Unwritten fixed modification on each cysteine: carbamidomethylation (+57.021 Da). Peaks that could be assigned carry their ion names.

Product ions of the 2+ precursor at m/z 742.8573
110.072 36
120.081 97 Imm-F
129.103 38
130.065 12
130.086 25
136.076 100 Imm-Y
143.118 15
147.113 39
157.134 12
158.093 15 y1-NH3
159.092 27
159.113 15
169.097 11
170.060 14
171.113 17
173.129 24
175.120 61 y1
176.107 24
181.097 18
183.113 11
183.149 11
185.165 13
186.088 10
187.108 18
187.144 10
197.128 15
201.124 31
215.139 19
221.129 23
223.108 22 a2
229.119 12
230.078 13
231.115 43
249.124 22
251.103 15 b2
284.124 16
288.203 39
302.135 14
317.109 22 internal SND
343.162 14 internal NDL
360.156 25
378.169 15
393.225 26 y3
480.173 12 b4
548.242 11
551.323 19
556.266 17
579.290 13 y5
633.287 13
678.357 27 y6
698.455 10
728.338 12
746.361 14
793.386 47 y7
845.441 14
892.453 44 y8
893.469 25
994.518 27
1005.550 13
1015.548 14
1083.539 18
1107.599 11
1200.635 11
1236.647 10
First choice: YSNDLVDVADAFR
Estimated probability: 99%
PTMs: none
Elemental formula: C65H97N17O23
Calculated mass: 1483.6943 Da
Precursor error: +3.9 ppm
Cleavages seen: 8 of 12
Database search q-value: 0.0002
From protein: GDP-fucose protein O-fucosyltransferase 2 (pad-2, Q8WR51)
Protein positions: 239-251

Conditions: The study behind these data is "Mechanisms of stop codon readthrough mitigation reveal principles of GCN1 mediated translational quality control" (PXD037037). Species listed for the study: Caenorhabditis elegans and Homo sapiens. Proteolytic enzyme: trypsin. The mass spectrometer used was Q Exactive HF, with HCD as the fragmentation method.